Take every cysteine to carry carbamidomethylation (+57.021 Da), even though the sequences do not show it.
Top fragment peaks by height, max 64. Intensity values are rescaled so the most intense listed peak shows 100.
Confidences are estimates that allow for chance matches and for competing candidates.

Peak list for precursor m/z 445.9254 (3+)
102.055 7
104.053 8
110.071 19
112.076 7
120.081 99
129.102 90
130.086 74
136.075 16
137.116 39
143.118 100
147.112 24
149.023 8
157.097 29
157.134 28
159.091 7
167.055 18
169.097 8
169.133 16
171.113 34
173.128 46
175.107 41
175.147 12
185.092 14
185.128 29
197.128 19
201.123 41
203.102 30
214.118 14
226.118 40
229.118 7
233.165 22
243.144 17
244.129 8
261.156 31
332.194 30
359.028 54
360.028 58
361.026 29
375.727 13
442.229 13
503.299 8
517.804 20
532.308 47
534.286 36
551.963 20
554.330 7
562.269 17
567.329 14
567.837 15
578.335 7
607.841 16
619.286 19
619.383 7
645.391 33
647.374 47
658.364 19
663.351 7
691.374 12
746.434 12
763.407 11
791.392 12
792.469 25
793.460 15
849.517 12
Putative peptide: TTVNKFLSLANK (prob. 99%)
Elemental formula: C60H102N16O18 | Theoretical neutral mass: 1334.7558 Da | Error: -1.1 ppm | Bond coverage: 8 of 11 | Species: Homo sapiens | Stretches of unproven order: N4-K5, S8-L9
Assigned peaks: 120.081 imm(F) | 129.102 y1-H2O+ | 130.086 y1-NH3+ | 147.112 y1+ | 175.107 a2+ | 185.092 b2-H2O+ | 203.102 b2+ | 243.144 y2-H2O+ | 244.129 y2-NH3+ | 261.156 y2+ | 332.194 y3+ | 503.299 NKFL internal | 517.804 y9++ | 532.308 y5+ | 567.329 y10++ | 645.391 y6+ | 691.374 b6+ | 792.469 y7+

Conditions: Species of origin: Homo sapiens. Cleaved with trypsin. The method of fragmentation was HCD.